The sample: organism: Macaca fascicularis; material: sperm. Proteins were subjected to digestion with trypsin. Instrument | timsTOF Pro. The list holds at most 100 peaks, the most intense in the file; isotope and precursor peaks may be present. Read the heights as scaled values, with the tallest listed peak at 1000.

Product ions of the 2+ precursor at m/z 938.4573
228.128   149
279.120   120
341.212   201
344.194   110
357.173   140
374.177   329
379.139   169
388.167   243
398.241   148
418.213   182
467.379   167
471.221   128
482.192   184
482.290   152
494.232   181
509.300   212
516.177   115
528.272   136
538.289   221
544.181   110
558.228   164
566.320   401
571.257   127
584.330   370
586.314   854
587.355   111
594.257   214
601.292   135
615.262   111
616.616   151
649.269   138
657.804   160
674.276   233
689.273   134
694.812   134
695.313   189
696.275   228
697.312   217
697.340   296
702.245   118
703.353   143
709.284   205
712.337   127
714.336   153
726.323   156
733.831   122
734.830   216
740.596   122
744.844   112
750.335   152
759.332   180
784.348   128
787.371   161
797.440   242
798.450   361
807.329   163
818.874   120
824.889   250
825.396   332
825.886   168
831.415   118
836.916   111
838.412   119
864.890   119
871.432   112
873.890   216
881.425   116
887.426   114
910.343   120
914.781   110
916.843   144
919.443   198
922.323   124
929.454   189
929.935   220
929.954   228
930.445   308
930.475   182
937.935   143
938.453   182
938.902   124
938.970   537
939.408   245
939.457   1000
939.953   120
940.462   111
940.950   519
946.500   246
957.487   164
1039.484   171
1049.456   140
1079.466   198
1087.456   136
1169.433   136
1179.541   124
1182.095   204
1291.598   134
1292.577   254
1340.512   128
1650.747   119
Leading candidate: NILGSVNVC(cam)GFEPDQVK (firm)
Calculated mass: 1874.9196 Da
Precursor mass error: -10.4 ppm
Backbone bonds with an ion: 8 of 16
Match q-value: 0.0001
Observed mass: 1874.900 Da
Peptide ends: one end was not made by the enzyme
Order not shown by the fragments: S5-V6, N7-V8, G10-E12, P13-K17
Peak identities: 586.314: y5 | 566.320: b6-H2O | 584.330: b6 | 825.396: y15++ 13C | 697.340: y6-H2O | 1292.577: y11 | 824.889: y15++ | 797.440: b8 | 929.954: p-H2O++ 13C | 929.935: p-NH3++ | 341.212: b3 | 919.443: y8 | 1079.466: y9 | 929.454: p-H2O++ | 938.453: p++ | 759.332: y14-H2O++ | 957.487: b9 | 228.128: b2 | 398.241: b4 | 881.425: y16++